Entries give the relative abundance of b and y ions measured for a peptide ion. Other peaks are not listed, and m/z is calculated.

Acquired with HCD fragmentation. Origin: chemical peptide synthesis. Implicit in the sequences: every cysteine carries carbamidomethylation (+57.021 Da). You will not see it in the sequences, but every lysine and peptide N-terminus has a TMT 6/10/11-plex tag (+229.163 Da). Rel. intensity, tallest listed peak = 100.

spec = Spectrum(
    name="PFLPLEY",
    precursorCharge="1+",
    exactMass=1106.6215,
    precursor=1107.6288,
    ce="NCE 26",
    ms2={
    311.124: (3, "y2"),
    474.291: (10, "b2"),
    521.261: (49, "y4"),
    587.375: (100, "b3"),
    634.345: (3, "y5"),
    684.428: (2, "b4"),
    797.512: (22, "b5"),
    926.555: (47, "b6")
}
)

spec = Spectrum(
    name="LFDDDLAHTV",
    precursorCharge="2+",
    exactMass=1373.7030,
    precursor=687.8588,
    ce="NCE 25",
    ms2={
    110.071: (37, "immonium H"),
    219.134: (6, "y2"),
    343.254: (5, "b1"),
    356.193: (27, "y3"),
    427.230: (5, "y4"),
    490.323: (1, "b2"),
    540.314: (8, "y5"),
    578.795: (100, "b8^2"),
    605.350: (7, "b3"),
    629.319: (100, "b9^2"),
    655.341: (4, "y6"),
    720.377: (9, "b4"),
    770.368: (3, "y7"),
    835.404: (23, "b5"),
    948.488: (15, "b6"),
    1019.525: (61, "b7"),
    1032.463: (1, "y9"),
    1156.584: (3, "b8")
}
)

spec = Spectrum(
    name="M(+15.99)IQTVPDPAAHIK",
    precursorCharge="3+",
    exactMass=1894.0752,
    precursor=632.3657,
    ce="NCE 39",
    ms2={
    313.713: (60, "y3^2"),
    349.232: (28, "y4^2"),
    376.276: (100, "y1"),
    384.750: (12, "y5^2"),
    433.276: (95, "y6^2"),
    489.360: (99, "y2"),
    490.290: (19, "b2"),
    490.790: (2, "y7^2"),
    539.316: (14, "y8^2"),
    618.348: (16, "b3"),
    626.419: (46, "y3"),
    697.456: (23, "y4"),
    719.396: (30, "b4"),
    768.493: (9, "y5"),
    818.464: (27, "b5"),
    865.546: (24, "y6"),
    980.573: (3, "y7"),
    1030.544: (12, "b7"),
    1077.625: (10, "y8"),
    1269.671: (3, "b10")
}
)

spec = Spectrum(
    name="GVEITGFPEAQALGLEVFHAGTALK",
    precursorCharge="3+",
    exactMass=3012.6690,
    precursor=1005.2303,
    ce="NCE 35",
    ms2={
    287.192: (3, "b1"),
    376.276: (19, "y1"),
    386.260: (5, "b2"),
    463.785: (14, "y7^2"),
    489.360: (11, "y2"),
    515.303: (15, "b3"),
    537.319: (6, "y8^2"),
    560.397: (10, "y3"),
    586.853: (3, "y9^2"),
    628.387: (13, "b4"),
    651.374: (3, "y10^2"),
    661.445: (9, "y4"),
    707.916: (1, "y11^2"),
    718.466: (48, "y5"),
    729.434: (14, "b5"),
    736.427: (5, "y12^2"),
    786.456: (27, "b6"),
    789.503: (49, "y6"),
    792.969: (3, "y13^2"),
    828.488: (2, "y14^2"),
    926.562: (34, "y7"),
    928.036: (2, "y16^2"),
    933.524: (100, "b7"),
    1030.577: (1, "b8"),
    1041.083: (6, "y18^2"),
    1073.630: (26, "y8"),
    1113.094: (4, "b19^2"),
    1114.617: (1, "y19^2"),
    1148.612: (4, "b20^2"),
    1159.620: (13, "b9"),
    1172.699: (12, "y9"),
    1177.123: (2, "b21^2"),
    1193.652: (2, "y21^2"),
    1227.647: (1, "b22^2"),
    1230.657: (14, "b10"),
    1263.166: (1, "b23^2"),
    1301.741: (9, "y10"),
    1314.715: (1, "y23^2"),
    1319.708: (1, "b24^2"),
    1358.715: (10, "b11"),
    1414.826: (4, "y11"),
    1429.752: (14, "b12"),
    1471.847: (13, "y12"),
    1542.837: (7, "b13"),
    1584.931: (5, "y13"),
    1599.858: (4, "b14"),
    1655.968: (4, "y14"),
    1712.942: (3, "b15"),
    1841.985: (3, "b16"),
    1941.053: (2, "b17")
}
)

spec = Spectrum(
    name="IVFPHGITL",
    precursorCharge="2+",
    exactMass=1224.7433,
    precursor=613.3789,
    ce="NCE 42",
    ms2={
    132.102: (1, "y1"),
    233.150: (6, "y2"),
    343.254: (13, "b1"),
    412.255: (27, "b5^2"),
    440.766: (24, "b6^2"),
    442.323: (36, "b2"),
    589.391: (100, "b3"),
    686.444: (7, "b4"),
    823.503: (1, "b5")
}
)